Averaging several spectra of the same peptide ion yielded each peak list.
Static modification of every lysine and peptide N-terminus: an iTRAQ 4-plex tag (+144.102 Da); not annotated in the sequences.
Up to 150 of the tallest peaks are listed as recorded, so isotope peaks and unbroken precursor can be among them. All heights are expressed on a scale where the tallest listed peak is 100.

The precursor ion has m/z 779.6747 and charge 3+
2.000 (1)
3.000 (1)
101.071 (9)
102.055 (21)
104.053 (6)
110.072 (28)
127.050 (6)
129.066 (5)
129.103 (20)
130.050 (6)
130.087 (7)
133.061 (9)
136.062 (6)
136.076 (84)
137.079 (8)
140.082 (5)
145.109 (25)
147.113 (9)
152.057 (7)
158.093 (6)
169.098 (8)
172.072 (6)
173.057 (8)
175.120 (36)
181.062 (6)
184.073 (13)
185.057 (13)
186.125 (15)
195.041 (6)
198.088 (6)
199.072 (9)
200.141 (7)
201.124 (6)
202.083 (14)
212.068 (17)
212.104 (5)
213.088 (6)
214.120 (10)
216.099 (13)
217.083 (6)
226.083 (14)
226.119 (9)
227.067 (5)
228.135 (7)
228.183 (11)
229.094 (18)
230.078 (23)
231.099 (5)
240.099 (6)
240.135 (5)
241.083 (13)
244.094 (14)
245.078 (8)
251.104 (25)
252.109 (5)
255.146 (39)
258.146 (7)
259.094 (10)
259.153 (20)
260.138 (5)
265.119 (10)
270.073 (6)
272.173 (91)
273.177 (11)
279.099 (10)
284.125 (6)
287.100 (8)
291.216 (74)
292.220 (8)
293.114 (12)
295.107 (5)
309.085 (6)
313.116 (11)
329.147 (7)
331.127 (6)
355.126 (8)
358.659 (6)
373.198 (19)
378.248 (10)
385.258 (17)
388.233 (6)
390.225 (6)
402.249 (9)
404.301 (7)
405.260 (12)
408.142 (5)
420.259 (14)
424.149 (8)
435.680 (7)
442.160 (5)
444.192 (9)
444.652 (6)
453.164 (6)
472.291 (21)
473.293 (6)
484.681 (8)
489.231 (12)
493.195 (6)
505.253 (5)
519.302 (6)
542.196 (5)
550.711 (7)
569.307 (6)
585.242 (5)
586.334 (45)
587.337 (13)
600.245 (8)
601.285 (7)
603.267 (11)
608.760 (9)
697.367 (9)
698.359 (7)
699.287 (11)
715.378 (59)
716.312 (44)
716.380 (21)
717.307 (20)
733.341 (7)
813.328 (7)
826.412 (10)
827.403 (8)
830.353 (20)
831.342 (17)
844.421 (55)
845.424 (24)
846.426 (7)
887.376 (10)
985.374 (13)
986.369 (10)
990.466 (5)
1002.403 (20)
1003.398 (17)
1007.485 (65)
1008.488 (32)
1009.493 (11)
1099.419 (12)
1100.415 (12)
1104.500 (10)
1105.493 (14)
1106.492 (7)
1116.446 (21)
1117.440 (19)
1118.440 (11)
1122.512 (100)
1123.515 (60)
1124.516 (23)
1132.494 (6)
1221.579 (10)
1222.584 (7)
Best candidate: NNDNNNGDNVDYEENSLPR (0.99)
Modified residues: only the fixed ones | Formula: C90[13C]3H141N30[15N]O40 | Calculated mass: 2336.0023 Da | Matched intensity: 73% | Cleavages seen: 16 of 18 | Residues the ladder does not order: D3-N5
Peak annotations:
m/z 102.055: E immonium
m/z 136.076: Y immonium
m/z 137.079: Y immonium+i
m/z 145.109: intact tag
m/z 158.093: y(1)-17
m/z 172.072: int NG
m/z 173.057: int GD
m/z 175.120: y(1)
m/z 184.073: int NS-18
m/z 186.125: int NV-28
m/z 201.124: int SL
m/z 202.083: int NS
m/z 214.120: int NV
m/z 216.099: int EN-28
m/z 226.083: int EN-18
m/z 228.135: y(4)-17(2+)
m/z 229.094: int NN
m/z 230.078: int ND
m/z 231.099: int EE-28
m/z 241.083: int EE-18
m/z 244.094: int EN
m/z 251.104: int DY-28
m/z 252.109: int DY-28+i
m/z 255.146: y(2)-17
m/z 259.094: int EE
m/z 259.153: b(1)
m/z 265.119: int YE-28
m/z 272.173: y(2)
m/z 273.177: y(2)+i
m/z 279.099: int DY
m/z 287.100: int NGD
m/z 293.114: int YE
m/z 313.116: int ENS-18
m/z 329.147: int DNV
m/z 331.127: int ENS
m/z 373.198: b(2)
m/z 385.258: y(3)
m/z 408.142: int DYE
m/z 472.291: y(4)
m/z 473.293: y(4)+i
m/z 569.307: y(5)-17
m/z 585.242: b(4)-17
m/z 586.334: y(5)
m/z 587.337: y(5)+i
m/z 697.367: y(6)-18
m/z 698.359: y(6)-18+i
m/z 699.287: b(5)-17
m/z 715.378: y(6)
m/z 716.312: b(5)
m/z 716.380: y(6)+i
m/z 717.307: b(5)+i
m/z 813.328: b(6)-17
m/z 826.412: y(7)-18
m/z 827.403: y(7)-18+i
m/z 830.353: b(6)
m/z 831.342: b(6)+i
m/z 844.421: y(7)
m/z 845.424: y(7)+i
m/z 846.426: y(7)+2i
m/z 887.376: b(7)
m/z 985.374: b(8)-17
m/z 986.369: b(8)-17+i
m/z 990.466: y(8)-17
m/z 1002.403: b(8)
m/z 1003.398: b(8)+i
m/z 1007.485: y(8)
m/z 1008.488: y(8)+i
m/z 1009.493: y(8)+2i
m/z 1099.419: b(9)-17
m/z 1100.415: b(9)-17+i
m/z 1104.500: y(9)-18
m/z 1105.493: y(9)-17
m/z 1106.492: y(9)-17+i
m/z 1116.446: b(9)
m/z 1117.440: b(9)+i
m/z 1118.440: b(9)+2i
m/z 1122.512: y(9)
m/z 1123.515: y(9)+i
m/z 1124.516: y(9)+2i
m/z 1221.579: y(10)
m/z 1222.584: y(10)+i

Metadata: The sample material stems from Plasmodium falciparum. Fragmentation was carried out by HCD.